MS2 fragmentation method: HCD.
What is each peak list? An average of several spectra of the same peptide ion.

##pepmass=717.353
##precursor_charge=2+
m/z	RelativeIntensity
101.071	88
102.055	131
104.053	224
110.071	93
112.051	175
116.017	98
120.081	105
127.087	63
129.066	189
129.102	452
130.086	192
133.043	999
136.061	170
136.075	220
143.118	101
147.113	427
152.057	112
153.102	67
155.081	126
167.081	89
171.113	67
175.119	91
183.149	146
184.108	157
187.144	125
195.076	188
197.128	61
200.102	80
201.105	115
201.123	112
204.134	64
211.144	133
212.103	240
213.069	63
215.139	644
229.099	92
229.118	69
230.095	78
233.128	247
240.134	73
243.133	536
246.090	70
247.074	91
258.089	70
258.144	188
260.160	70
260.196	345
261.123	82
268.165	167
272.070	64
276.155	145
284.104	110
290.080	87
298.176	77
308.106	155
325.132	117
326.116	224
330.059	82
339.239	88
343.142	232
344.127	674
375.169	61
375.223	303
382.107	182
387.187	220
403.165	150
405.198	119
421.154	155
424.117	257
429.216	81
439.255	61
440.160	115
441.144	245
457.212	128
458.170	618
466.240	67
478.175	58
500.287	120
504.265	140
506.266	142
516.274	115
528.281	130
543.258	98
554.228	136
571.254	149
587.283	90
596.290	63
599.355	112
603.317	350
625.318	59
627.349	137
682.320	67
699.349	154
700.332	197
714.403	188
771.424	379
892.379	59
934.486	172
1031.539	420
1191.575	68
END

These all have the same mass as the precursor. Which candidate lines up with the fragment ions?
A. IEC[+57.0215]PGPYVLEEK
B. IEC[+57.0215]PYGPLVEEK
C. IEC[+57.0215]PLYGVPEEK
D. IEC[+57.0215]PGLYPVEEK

Answer B: IEC[+57.0215]PYGPLVEEK. Matching the b and y ions to the spectrum gives 10 for A, 13 for B, 10 for C and 11 for D.

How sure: confident, 99%
Annotated peaks:
y1 +K: 147.113
y2 +E: 276.155
y3 +E: 405.198
y4 +V: 504.265
y6 +PL: 714.403
y7 +G: 771.424
y8 +Y: 934.486
y9 +P: 1031.539
y9++: 516.274
y10 +C[+57.0215]: 1191.575
y10++: 596.290
b2 +IE: 243.133
b3 +C[+57.0215]: 403.165
y1-H2O: 129.102
y1-NH3: 130.086
y2-H2O: 258.144
y3-H2O: 387.187
y10-H2O++: 587.283
a2: 215.139
a3: 375.169
int GPL: 268.165
int C[+57.0215]PY: 421.154
int PLVE: 439.255
int C[+57.0215]PYG: 478.175
int PYGPL: 528.281
int PYGPLV: 627.349
immonium E: 102.055
immonium C(cam): 133.043
immonium Y: 136.075